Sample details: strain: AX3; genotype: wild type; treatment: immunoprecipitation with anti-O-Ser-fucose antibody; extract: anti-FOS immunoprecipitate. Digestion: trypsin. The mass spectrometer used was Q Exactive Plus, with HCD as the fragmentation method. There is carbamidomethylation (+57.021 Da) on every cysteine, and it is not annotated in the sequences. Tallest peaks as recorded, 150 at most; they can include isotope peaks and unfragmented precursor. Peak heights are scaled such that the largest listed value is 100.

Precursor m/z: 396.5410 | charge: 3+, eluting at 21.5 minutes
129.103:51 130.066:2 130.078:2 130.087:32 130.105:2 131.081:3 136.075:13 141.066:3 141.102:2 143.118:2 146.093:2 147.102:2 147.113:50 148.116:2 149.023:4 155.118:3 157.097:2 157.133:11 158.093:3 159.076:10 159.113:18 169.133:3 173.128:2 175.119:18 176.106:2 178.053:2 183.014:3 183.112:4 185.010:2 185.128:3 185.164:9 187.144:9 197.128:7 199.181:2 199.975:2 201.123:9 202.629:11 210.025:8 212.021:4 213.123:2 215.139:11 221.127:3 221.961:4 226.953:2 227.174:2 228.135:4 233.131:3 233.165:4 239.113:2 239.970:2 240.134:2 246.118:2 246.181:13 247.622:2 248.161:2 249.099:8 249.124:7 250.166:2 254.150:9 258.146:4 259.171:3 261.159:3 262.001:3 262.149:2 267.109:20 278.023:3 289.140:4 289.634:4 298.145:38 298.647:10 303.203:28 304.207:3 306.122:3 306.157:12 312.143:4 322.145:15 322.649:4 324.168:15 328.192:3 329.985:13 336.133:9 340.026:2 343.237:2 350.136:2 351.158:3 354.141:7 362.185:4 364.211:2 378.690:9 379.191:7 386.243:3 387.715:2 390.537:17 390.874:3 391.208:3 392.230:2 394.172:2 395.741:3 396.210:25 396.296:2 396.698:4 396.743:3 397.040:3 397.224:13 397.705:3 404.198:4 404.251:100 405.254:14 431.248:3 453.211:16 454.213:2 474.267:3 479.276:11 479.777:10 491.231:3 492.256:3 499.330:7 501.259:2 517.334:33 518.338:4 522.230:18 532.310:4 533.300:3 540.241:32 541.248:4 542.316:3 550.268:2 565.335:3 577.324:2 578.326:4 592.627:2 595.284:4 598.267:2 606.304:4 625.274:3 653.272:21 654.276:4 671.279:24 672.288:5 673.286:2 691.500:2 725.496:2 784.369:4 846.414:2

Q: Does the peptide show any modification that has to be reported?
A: No.

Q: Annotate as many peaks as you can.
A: y1 +K at 147.113; y2 +V at 246.181; y3 +G at 303.203; y4 +T at 404.251; y4++ at 202.629; y5 +L at 517.334; y5++ at 259.171; y9++ at 501.259; b3 +SVH at 324.168; b4 +E at 453.211; b5 +S at 540.241; b6 +M at 671.279; b7 +L at 784.369; y1-H2O at 129.103; y1-NH3 at 130.087; y4-H2O at 386.243; y5-H2O++ at 250.166; y9-H2O++ at 492.256; b3-H2O at 306.157; b5-H2O at 522.230; b6-H2O at 653.272; a2 at 159.113; parent-H2O+++ at 390.537; int. TG-CO at 131.081; int. TG-H2O at 141.066; int. GV at 157.097; int. TG at 159.076; int. LT-CO at 187.144; int. LT-H2O at 197.128; int. LT at 215.139; int. HE-CO at 239.113; int. TGV-H2O at 240.134; int. HE-H2O at 249.099; int. TGV at 258.146; int. HE at 267.109; int. HES-H2O at 336.133; int. HES at 354.141; y1 13C at 148.116; y3 13C at 304.207; parent-H2O+++ 13C at 390.874; parent-H2O+++ 13C2 at 391.208; y4 13C at 405.254; b4 13C at 454.213; y5 13C at 518.338; b5 13C at 541.248; b6-H2O 13C at 654.276; b6 13C at 672.288; b6 13C2 at 673.286

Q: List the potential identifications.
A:
1. SVHESMLTGVK, confident, 99%